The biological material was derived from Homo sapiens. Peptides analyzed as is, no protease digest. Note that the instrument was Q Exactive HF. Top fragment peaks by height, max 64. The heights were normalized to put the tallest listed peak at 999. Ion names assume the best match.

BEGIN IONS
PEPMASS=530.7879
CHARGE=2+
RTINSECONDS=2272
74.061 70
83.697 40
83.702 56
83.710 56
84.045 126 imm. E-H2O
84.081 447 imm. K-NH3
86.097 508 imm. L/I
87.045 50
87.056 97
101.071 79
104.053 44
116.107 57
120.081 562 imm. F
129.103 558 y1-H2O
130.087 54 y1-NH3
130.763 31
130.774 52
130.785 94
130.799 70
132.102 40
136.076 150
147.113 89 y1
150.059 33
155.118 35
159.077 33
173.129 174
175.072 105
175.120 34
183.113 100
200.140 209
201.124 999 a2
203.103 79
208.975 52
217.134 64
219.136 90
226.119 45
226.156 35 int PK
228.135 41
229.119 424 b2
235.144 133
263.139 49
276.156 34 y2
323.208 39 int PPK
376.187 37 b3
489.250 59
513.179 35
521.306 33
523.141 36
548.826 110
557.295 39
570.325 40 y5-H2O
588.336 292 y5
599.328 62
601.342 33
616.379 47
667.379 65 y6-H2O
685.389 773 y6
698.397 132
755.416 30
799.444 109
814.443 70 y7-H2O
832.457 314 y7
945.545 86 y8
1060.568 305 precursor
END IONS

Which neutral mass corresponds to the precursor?
1059.561 Da; that is (m/z − 1.00728) times 2.

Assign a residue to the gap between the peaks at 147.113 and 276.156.
The two peaks differ by 129.043; this matches glutamate (E), residue mass 129.043.

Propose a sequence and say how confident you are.
DIFPPKSEK (secure, 99%)